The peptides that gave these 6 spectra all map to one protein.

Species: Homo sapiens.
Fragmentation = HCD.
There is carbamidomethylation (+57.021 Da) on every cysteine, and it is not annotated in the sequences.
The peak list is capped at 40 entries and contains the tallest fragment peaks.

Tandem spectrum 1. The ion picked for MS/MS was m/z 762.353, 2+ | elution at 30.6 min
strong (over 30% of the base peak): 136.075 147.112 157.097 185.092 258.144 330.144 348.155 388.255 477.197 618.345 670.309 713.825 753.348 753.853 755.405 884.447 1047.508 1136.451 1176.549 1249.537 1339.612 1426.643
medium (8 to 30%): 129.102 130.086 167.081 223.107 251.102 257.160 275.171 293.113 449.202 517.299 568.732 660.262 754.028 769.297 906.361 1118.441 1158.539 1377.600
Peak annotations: 147.112 -> y1 | 275.171 -> y2 | 388.255 -> y3 | 517.299 -> y4 | 618.345 -> y5 | 755.405 -> y6 | 884.447 -> y7 | 1047.508 -> y8 | 1176.549 -> y9 | 1339.612 -> y10 | 670.309 -> y10 2+ | 1426.643 -> y11 | 713.825 -> y11 2+ | 185.092 -> b2 | 348.155 -> b3 | 477.197 -> b4 | 769.297 -> b6 | 906.361 -> b7 | 1136.451 -> b9 | 568.732 -> b9 2+ | 1249.537 -> b10 | 1377.600 -> b11 | 129.102 -> y1-H2O | 130.086 -> y1-NH3 | 257.160 -> y2-H2O | 258.144 -> y2-NH3 | 1158.539 -> y9-H2O | 167.081 -> b2-H2O | 330.144 -> b3-H2O | 1118.441 -> b9-H2O | 157.097 -> a2 | 449.202 -> a4 | 753.348 -> p-H2O 2+ | 223.107 -> internal-SY-CO | 251.102 -> internal-SY | 293.113 -> internal-YE | 136.075 -> Y immonium | 753.853 -> p-H2O 2+ isotope
ID: PSYEYEHTELQK (confidence 99%)

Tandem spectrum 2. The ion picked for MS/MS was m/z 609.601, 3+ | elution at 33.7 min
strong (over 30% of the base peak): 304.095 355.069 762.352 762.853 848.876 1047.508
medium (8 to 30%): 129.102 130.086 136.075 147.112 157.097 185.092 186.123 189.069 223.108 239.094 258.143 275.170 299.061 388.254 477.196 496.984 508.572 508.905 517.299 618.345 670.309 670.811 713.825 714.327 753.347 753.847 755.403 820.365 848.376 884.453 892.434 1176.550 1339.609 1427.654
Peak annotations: 147.112 -> y1 | 275.170 -> y2 | 388.254 -> y3 | 517.299 -> y4 | 618.345 -> y5 | 755.403 -> y6 | 884.453 -> y7 | 1047.508 -> y8 | 1176.550 -> y9 | 1339.609 -> y10 | 670.309 -> y10 2+ | 713.825 -> y11 2+ | 762.352 -> y12 2+ | 508.572 -> y12 3+ | 848.376 -> y14 2+ | 189.069 -> b2 | 304.095 -> b3 | 129.102 -> y1-H2O | 130.086 -> y1-NH3 | 258.143 -> y2-NH3 | 753.347 -> y12-H2O 2+ | 753.847 -> y12-NH3 2+ | 157.097 -> internal-PS-CO | 185.092 -> internal-PS | 477.196 -> internal-PSYE | 136.075 -> Y immonium | 508.905 -> y12 3+ isotope | 670.811 -> y10 2+ isotope | 714.327 -> y11 2+ isotope | 762.853 -> y12 2+ isotope | 848.876 -> y14 2+ isotope
ID: MGDPSYEYEHTELQK (confidence 99%)

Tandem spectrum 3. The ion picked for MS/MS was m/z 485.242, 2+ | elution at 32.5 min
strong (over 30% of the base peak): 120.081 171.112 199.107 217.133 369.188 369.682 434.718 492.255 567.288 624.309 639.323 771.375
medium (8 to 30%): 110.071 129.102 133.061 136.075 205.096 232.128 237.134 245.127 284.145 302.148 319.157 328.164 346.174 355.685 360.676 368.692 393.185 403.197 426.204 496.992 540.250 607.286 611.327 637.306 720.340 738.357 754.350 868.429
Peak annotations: 133.061 -> y1 | 232.128 -> y2 | 369.188 -> y3 | 567.288 -> y5 | 284.145 -> y5 2+ | 624.309 -> y6 | 771.375 -> y7 | 868.429 -> y8 | 434.718 -> y8 2+ | 199.107 -> b2 | 346.174 -> b3 | 403.197 -> b4 | 738.357 -> b7 | 369.682 -> b7 2+ | 607.286 -> y6-NH3 | 754.350 -> y7-NH3 | 426.204 -> y8-NH3 2+ | 328.164 -> b3-H2O | 720.340 -> b7-H2O | 360.676 -> b7-H2O 2+ | 171.112 -> a2 | 205.096 -> internal-FG | 217.133 -> internal-PF-CO | 237.134 -> internal-HV | 245.127 -> internal-PF | 302.148 -> internal-PFG | 393.185 -> internal-GPTH | 637.306 -> internal-PFGPTH | 110.071 -> H immonium | 120.081 -> F immonium
ID: TPFGPTHVN (confidence 99%)

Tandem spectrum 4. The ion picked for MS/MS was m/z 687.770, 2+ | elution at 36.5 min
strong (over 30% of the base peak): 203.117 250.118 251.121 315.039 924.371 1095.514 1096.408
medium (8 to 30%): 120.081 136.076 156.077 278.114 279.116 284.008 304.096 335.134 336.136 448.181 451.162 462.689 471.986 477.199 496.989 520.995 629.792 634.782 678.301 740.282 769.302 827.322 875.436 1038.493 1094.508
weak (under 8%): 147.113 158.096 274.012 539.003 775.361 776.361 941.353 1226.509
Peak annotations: 156.077 -> y1 | 448.181 -> y3 | 740.282 -> y5 | 827.322 -> y6 | 924.371 -> y7 | 462.689 -> y7 2+ | 1096.408 -> y9 | 279.116 -> b2 | 336.136 -> b3 | 451.162 -> b4 | 251.121 -> a2 | 304.096 -> internal-MGD | 477.199 -> internal-PSYE | 769.302 -> internal-PSYEYE | 120.081 -> F immonium | 136.076 -> Y immonium
ID: FMGDPSYEYEH (confidence 99%)

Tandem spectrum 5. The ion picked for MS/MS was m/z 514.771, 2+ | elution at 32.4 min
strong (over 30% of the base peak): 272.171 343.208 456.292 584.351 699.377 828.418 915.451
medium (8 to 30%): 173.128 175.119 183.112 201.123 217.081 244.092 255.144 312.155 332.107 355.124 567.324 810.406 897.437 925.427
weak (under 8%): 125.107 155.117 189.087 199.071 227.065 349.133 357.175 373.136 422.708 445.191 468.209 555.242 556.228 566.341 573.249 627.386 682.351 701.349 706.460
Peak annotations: 175.119 -> y1 | 272.171 -> y2 | 343.208 -> y3 | 456.292 -> y4 | 584.351 -> y5 | 699.377 -> y6 | 828.418 -> y7 | 915.451 -> y8 | 201.123 -> b2 | 445.191 -> b4 | 573.249 -> b5 | 255.144 -> y2-NH3 | 567.324 -> y5-NH3 | 682.351 -> y6-NH3 | 810.406 -> y7-H2O | 897.437 -> y8-H2O | 183.112 -> b2-H2O | 312.155 -> b3-H2O | 555.242 -> b5-H2O | 556.228 -> b5-NH3 | 173.128 -> a2 | 189.087 -> internal-SE-CO | 199.071 -> internal-SE-H2O | 217.081 -> internal-SE | 244.092 -> internal-DQ | 332.107 -> internal-SED | 355.124 -> internal-EDQ-H2O | 357.175 -> internal-DQL | 373.136 -> internal-EDQ
ID: LSEDQLAPR (confidence 99%)

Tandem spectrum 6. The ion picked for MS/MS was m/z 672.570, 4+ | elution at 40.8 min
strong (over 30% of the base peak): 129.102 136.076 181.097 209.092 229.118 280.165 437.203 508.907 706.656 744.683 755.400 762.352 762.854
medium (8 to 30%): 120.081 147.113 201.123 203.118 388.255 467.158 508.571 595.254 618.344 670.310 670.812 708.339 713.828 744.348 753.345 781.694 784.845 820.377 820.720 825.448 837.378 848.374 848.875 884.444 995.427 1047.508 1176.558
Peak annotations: 147.113 -> y1 | 388.255 -> y3 | 618.344 -> y5 | 755.400 -> y6 | 884.444 -> y7 | 1047.508 -> y8 | 1176.558 -> y9 | 670.310 -> y10 2+ | 713.828 -> y11 2+ | 762.352 -> y12 2+ | 508.571 -> y12 3+ | 848.374 -> y14 2+ | 129.102 -> y1-H2O | 753.345 -> y12-H2O 2+ | 120.081 -> F immonium | 136.076 -> Y immonium | 508.907 -> y12 3+ isotope | 670.812 -> y10 2+ isotope | 762.854 -> y12 2+ isotope | 848.875 -> y14 2+ isotope
ID: SSVVKGRFMGDPSYEYEHTELQK (confidence 90%)

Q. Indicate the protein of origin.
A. Radial spoke head protein 9 homolog (RSPH9, Q9H1X1).

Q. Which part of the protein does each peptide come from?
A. LSEDQLAPR (63-71), SSVVKGRFMGDPSYEYEHTELQK (96-118), FMGDPSYEYEH (103-113), MGDPSYEYEHTELQK (104-118), PSYEYEHTELQK (107-118), TPFGPTHVN (162-170).

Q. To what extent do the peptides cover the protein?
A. The sequence coverage is 41 of 276 residues, equal to 15%.